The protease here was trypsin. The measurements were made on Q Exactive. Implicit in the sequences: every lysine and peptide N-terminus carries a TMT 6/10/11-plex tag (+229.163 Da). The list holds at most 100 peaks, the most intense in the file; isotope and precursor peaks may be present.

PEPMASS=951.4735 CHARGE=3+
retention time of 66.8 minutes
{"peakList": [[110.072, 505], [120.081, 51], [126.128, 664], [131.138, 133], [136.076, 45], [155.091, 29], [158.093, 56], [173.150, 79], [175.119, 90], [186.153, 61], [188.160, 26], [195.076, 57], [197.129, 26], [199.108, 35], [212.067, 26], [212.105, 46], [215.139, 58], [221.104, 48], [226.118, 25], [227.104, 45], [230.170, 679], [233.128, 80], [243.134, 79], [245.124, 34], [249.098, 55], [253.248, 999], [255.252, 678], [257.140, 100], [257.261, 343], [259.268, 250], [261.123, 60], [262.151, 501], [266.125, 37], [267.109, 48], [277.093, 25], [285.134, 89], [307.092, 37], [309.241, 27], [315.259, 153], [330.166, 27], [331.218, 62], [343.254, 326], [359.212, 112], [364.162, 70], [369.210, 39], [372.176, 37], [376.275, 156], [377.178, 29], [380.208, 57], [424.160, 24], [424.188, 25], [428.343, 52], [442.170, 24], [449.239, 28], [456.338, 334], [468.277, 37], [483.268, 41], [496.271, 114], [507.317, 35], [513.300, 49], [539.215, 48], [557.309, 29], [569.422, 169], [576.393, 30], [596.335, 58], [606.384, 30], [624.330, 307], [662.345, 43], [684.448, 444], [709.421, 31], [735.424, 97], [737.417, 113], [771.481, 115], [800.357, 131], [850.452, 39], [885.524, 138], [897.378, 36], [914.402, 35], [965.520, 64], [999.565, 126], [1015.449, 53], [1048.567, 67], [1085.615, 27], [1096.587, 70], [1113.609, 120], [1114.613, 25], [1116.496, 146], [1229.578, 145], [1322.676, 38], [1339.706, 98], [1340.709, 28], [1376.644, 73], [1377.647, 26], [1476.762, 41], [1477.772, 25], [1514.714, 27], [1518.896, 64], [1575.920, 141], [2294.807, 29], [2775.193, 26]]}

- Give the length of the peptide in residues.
  22 residues.

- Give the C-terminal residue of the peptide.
  R = arginine.

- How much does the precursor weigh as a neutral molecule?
  2851.399 Da, where the mass equals 3 times (m/z − 1.00728).

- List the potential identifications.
  IIIDSNNNPEHFLTTNPYYDSR
Confidence: very high, 99%

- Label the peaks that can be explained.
  110.07 Imm-H
120.08 Imm-F
126.13 reporter
131.14 reporter
136.08 Imm-Y
158.09 y(1)-17
175.12 y(1)
230.17 intact tag
245.12 y(2)-17
262.15 y(2)
315.26 a(1)
343.25 b(1)
364.16 internal PEH
377.18 y(3)
424.19 internal PYY
428.34 a(2)
456.34 b(2)
539.22 internal PYYD
569.42 b(3)
684.45 b(4)
771.48 b(5)
800.36 y(6)
885.52 b(6)
897.38 y(7)-17
914.40 y(7)
999.57 b(7)
1015.45 y(8)
1085.62 a(8)
1096.59 b(8)-17
1113.61 b(8)
1114.61 b(8) M+1
1116.50 y(9)
1229.58 y(10)
1322.68 b(10)-17
1339.71 b(10)
1340.71 b(10) M+1
1376.64 y(11)
1377.65 y(11) M+1
1476.76 b(11)
1477.77 b(11) M+1
Likely co-fragmented peptide: EHQIIDTLVGPTLKDEVMK [z=3] - y(1) 376.28, b(2) 496.27, y(2) 507.32, y(3) 606.38, b(3) 624.33, y(4) 735.42, b(4) 737.42, y(5) 850.45, b(6) 965.52, y(9) 1518.90, y(10) 1575.92